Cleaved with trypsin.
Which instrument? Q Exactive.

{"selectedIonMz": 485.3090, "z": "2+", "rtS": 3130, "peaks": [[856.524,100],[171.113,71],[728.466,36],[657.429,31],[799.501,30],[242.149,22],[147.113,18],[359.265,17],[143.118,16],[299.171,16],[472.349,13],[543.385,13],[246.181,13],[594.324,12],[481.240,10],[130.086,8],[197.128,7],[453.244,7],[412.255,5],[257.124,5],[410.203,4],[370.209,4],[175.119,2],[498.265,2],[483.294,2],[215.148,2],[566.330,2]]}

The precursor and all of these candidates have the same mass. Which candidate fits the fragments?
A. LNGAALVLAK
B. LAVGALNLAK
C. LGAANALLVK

Option C. For the b and y ions, the match counts are 3 for A, 3 for B and 12 for C.

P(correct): 0.99
Peak assignments:
y1: 147.113
y2: 246.181
y3: 359.265
y4: 472.349
y5: 543.385
y6: 657.429
y7: 728.466
y8: 799.501
y9: 856.524
b2: 171.113
b3: 242.149
b6: 498.265
y1-NH3: 130.086
b5-NH3: 410.203
b6-NH3: 481.240
b7-NH3: 594.324
a2: 143.118
AAN internal: 257.124
NAL internal: 299.171
ANAL internal: 370.209
NALL internal: 412.255